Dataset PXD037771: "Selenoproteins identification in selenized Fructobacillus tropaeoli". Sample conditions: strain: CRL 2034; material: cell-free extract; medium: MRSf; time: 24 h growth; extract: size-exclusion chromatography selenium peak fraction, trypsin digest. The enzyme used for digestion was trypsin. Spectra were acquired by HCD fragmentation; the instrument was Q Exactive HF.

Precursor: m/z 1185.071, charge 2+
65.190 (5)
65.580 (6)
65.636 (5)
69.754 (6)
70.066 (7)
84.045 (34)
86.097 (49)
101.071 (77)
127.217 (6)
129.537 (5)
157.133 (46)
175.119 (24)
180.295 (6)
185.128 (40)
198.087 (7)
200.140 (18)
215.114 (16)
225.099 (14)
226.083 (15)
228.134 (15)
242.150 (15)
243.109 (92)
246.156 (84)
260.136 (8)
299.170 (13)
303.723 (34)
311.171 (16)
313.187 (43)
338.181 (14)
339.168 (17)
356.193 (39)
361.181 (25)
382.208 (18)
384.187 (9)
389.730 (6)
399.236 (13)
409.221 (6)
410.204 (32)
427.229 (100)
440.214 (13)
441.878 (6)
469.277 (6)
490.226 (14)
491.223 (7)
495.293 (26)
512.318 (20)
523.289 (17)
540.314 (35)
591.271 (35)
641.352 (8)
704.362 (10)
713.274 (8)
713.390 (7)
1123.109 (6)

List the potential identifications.
AIQNITSFDNTMIDTITEDAR [99%]

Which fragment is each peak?
175.119 -> y1+; 246.156 -> y2+; 361.181 -> y3+; 490.226 -> y4+; 591.271 -> y5+; 704.362 -> y6+; 185.128 -> b2+; 313.187 -> b3+; 427.229 -> b4+; 540.314 -> b5+; 409.221 -> b4-H2O+; 410.204 -> b4-NH3+; 523.289 -> b5-NH3+; 157.133 -> a2+; 399.236 -> a4+; 512.318 -> a5+; 200.140 -> internal NI-CO; 215.114 -> internal QN-CO; 228.134 -> internal NI; 242.150 -> internal IQ; 243.109 -> internal QN; 356.193 -> internal IQN; 469.277 -> internal IQNI; 84.045 -> imm(E-H2O); 86.097 -> imm(L/I); 101.071 -> imm(Q)

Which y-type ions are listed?
y1, y2, y3, y4, y5 and y6.

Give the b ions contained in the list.
b2, b3, b4 and b5.

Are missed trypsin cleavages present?
Count: 0.

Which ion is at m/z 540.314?
m/z 540.314 = b5+; the first 5 residues (AIQNI), charge 1+.